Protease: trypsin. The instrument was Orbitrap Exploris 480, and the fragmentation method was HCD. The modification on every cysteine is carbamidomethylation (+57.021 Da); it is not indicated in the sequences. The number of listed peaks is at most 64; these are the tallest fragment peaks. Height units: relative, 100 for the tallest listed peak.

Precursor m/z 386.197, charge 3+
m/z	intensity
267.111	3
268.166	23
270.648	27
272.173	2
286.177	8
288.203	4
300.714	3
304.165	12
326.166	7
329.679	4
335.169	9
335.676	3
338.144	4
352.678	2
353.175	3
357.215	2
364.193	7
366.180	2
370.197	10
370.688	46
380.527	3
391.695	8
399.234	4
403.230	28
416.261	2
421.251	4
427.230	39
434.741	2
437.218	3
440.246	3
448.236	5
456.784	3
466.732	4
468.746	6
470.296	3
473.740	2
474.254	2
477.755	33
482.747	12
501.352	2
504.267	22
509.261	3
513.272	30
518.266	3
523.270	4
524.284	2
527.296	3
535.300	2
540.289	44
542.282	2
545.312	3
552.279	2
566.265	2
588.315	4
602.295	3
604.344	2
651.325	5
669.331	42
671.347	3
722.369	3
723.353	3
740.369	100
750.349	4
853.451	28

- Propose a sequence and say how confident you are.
  MATLAEHVER
Confidence in the match: 0.99

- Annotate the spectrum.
  740.369 is y6; 370.688 is y6^2; 540.289 is y4; 669.331 is y5; 427.230 is y7^2; 477.755 is y8^2; 513.272 is y9^2; 853.451 is y7; 403.230 is y3; 270.648 is y4^2; 268.166 is int(ATL-H2O); 504.267 is y9-H2O^2; 304.165 is y2; 335.169 is y5^2; 286.177 is int(ATL); 326.166 is y5-H2O^2; 468.746 is y8-H2O^2; 651.325 is y5-H2O; 338.144 is int(AEH); 267.111 is int(EH); 437.218 is int(AEHV); 357.215 is int(ATLA); 366.180 is int(EHV)

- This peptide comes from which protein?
  HTH-type transcriptional regulator (MXAN_3679, Q1D657), residues 157 to 166.

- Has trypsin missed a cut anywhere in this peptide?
  There are none.

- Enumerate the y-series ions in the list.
  y2, y3, y4, y5, y6, y7, y8 and y9.

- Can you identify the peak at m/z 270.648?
  Assignment for m/z 270.648: y4^2, i.e. the last 4 residues (HVER), charge 2+.